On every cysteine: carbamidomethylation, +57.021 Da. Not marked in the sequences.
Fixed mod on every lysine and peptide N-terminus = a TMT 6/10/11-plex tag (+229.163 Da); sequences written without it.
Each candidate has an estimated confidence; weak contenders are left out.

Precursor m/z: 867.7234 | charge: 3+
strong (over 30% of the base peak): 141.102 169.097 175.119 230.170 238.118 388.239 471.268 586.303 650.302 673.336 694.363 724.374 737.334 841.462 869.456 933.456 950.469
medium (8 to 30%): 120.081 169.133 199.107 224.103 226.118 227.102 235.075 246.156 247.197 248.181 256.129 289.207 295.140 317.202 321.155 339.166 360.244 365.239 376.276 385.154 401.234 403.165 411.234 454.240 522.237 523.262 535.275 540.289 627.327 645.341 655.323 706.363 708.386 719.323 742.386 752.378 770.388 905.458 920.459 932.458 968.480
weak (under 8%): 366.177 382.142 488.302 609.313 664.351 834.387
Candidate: SAM(+15.99)DSPVPASM(+15.99)FAPEPSS(+79.97)PGAAR
Match probability: 0.85
Next best: SAM(+15.99)DSPVPASM(+15.99)FAPEPS(+79.97)SPGAAR, 0.05
These differ only in where the modification sits.
Modified residues: oxidation on M3, oxidation on M11 and phosphorylation on S18 | Molecular formula: C104[13C]4H171N27[15N]O40PS2 | Calculated monoisotopic mass: 2600.1491 Da | Backbone bonds with an ion: 10 of 22 | From protein: GTP-binding protein 1 (GTPBP1, O00178) | Taxon: Homo sapiens | Neutral mass: 2600.148 Da | Order taken from the database: P8-S18, P19-A21
Annotation (top candidate):
175.119  y1
246.156  y2
471.268  y5
317.202  b1
388.239  b2
535.275  b3
650.302  b4
737.334  b5
834.387  b6
933.456  b7
454.240  y5-NH3
540.289  y6-H3PO4
627.327  y7-H3PO4
724.374  y8-H3PO4
403.165  y8-NH3++
950.469  y10-H3PO4
586.303  b4-CH4SO
673.336  b5-CH4SO
719.323  b5-H2O
770.388  b6-CH4SO
869.456  b7-CH4SO
289.207  a1
360.244  a2
905.458  a7
226.118  PGA internal
238.118  PAS-H2O internal
256.129  PAS internal
382.142  SM(+15.99)F internal
120.081  imm F
230.170  tag ion

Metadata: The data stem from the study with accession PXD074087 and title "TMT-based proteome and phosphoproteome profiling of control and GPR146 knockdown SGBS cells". Organism: Homo sapiens. Sample conditions: strain: SGBS; material: preadipocyte cells; extract: TiO2-enriched phosphopeptides; multiplexed conditions: control and GPR146 knockdown, 3 replicates each. The digesting enzyme was trypsin. Fragmentation was carried out by HCD, with Orbitrap Fusion Lumos as the instrument.